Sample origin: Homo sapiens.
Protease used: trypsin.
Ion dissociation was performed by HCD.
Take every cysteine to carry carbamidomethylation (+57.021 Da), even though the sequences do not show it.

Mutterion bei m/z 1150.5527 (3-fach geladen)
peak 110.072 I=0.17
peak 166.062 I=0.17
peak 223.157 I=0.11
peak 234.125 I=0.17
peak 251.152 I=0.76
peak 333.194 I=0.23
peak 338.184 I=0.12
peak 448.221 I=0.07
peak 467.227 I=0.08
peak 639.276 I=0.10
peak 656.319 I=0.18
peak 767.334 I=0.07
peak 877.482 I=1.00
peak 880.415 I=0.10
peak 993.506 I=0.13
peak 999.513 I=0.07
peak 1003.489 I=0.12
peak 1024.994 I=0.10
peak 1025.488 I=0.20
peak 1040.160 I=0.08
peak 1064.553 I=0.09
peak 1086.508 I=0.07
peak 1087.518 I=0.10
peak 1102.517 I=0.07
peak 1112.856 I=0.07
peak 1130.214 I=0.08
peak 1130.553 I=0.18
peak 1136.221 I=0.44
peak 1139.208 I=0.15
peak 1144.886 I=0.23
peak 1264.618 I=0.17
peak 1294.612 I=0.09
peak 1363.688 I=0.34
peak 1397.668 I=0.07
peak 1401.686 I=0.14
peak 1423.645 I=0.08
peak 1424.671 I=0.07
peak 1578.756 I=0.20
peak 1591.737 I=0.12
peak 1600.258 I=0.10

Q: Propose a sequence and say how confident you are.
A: LHSEGDQLLAAEHPGRN(deam)SIEAHMEAVHADWK, 99%

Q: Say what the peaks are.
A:
imm H	110.072
a2	223.157
b2	251.152
y2	333.194
b3	338.184
y3	448.221
b4	467.227
b6	639.276
y5	656.319
b7	767.334
b8	880.415
b9	993.506
y18++	1024.994
y18++ isotope	1025.488
b10	1064.553
y9	1086.508
y30+++	1112.856
prec-NH3+++	1144.886
b12	1264.618
y11	1294.612
b26++	1397.668
b13	1401.686
y12	1423.645
y29-NH3++	1591.737
y29++	1600.258